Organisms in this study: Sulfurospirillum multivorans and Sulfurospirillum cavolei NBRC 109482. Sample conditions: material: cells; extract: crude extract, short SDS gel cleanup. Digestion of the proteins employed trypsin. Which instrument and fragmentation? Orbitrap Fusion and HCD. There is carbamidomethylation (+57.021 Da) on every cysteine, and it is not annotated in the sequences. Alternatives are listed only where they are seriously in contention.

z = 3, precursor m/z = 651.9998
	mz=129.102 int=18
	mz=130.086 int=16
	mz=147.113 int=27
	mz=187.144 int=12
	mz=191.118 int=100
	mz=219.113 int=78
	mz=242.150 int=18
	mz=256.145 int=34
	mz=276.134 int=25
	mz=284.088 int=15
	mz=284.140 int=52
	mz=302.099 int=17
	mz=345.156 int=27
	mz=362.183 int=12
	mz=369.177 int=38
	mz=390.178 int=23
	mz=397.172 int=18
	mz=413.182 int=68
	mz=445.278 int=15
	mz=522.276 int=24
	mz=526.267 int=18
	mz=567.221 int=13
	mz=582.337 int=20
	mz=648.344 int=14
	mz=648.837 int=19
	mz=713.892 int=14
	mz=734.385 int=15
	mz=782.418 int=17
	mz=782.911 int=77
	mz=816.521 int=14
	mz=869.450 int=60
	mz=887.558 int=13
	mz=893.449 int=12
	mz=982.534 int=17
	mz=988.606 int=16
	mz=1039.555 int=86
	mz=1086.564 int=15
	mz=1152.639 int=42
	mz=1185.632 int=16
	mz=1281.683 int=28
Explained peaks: 147.113 (y1), 445.278 (y4), 582.337 (y5), 782.418 (y7), 869.450 (y8), 982.534 (y9), 1039.555 (y10), 1152.639 (y11), 1281.683 (y12), 734.385 (y13(2+)), 782.911 (y14(2+)), 219.113 (b2), 276.134 (b3), 390.178 (b4), 129.102 (y1-H2O), 130.086 (y1-NH3), 191.118 (a2), 362.183 (a4), 256.145 (internal PW-CO), 284.140 (internal PW), 413.182 (internal PWE), 526.267 (internal PWEI)
Candidate peptides:
#1 FAGNPWEIGLSEAHNALK (confident, 99%)
Explained intensity: 73%
Bonds covered: 13 of 17